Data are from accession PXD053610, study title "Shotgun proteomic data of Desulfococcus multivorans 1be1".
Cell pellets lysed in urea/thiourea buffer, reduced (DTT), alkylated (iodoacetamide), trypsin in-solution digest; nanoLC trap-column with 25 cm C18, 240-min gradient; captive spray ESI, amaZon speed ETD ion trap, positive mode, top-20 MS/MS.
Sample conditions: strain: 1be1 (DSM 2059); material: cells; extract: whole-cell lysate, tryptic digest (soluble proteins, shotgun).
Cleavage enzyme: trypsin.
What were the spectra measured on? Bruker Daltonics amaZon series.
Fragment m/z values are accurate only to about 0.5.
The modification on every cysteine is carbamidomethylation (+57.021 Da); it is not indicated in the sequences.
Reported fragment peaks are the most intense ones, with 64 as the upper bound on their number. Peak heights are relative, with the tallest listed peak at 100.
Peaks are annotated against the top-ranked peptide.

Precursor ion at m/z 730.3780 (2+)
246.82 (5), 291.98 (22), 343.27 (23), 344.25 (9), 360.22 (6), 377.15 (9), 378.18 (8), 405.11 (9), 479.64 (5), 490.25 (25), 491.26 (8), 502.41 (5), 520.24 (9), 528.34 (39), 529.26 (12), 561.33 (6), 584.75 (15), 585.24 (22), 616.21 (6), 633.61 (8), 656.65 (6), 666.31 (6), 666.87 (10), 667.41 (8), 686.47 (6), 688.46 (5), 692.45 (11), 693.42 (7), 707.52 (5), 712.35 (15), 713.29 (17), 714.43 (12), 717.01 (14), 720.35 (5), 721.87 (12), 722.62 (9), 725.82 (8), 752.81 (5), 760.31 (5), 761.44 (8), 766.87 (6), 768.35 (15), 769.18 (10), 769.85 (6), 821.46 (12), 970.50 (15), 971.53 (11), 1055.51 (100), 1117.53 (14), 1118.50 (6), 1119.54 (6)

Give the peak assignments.
b3 = 291.98, y3 = 343.27, a4 = 377.15, b4 = 405.11, y4 = 490.25, y4 M+1 = 491.26, b5 = 502.41, y9^2 = 528.34, y5 = 561.33, y10^2 = 584.75, y11^2 = 666.31, y6 = 692.45, b7 = 768.35, b7 M+1 = 769.18, y7 = 821.46, b9 = 970.50, b9 M+1 = 971.53, y9 = 1055.51, b10 = 1117.53, b10 M+1 = 1118.50

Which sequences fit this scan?
GAYLPHEMAFPAR, probability 99%